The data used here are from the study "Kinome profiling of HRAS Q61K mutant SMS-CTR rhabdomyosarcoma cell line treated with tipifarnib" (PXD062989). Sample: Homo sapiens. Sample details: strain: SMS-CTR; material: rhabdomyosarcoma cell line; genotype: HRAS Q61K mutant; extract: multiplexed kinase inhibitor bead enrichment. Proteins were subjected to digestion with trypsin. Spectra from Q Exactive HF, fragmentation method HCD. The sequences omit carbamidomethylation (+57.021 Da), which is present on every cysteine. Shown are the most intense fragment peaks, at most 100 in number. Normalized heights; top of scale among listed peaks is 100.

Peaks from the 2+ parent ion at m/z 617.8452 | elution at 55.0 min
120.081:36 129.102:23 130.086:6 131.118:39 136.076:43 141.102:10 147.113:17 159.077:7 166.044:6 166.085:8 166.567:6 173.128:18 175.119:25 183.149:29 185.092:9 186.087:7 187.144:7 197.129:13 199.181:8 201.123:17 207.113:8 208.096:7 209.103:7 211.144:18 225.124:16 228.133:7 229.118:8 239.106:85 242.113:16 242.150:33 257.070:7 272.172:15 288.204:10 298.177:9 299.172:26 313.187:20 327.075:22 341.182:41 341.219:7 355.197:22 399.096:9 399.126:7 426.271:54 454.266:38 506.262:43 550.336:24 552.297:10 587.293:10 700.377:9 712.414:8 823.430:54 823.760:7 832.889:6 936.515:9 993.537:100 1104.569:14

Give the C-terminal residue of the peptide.
R = arginine.

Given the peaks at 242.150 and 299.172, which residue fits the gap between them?
Spacing 57.022 -> glycine (G), residue mass 57.021.

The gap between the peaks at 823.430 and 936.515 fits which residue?
The interval measures 113.085 and matches leucine or isoleucine (L/I), residue mass 113.084.

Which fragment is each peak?
136.076  imm(Y)
175.119  y_1
225.124  b_2-NH3
228.133  internal-GIG
242.150  b_2
288.204  y_2
299.172  b_3
550.336  y_4
552.297  y_10-H2O²⁺
823.430  y_7
936.515  y_8
993.537  y_9
1104.569  y_10-NH3

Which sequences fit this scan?
LQGIGTDVYLR 99%

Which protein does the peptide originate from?
Branched-chain alpha-ketoacid dehydrogenase kinase (BCKDK, O14874), residues 389 to 399.

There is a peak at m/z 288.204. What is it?
At m/z 288.204 the ion is y_2, which denotes the last 2 residues (LR), charge 1+.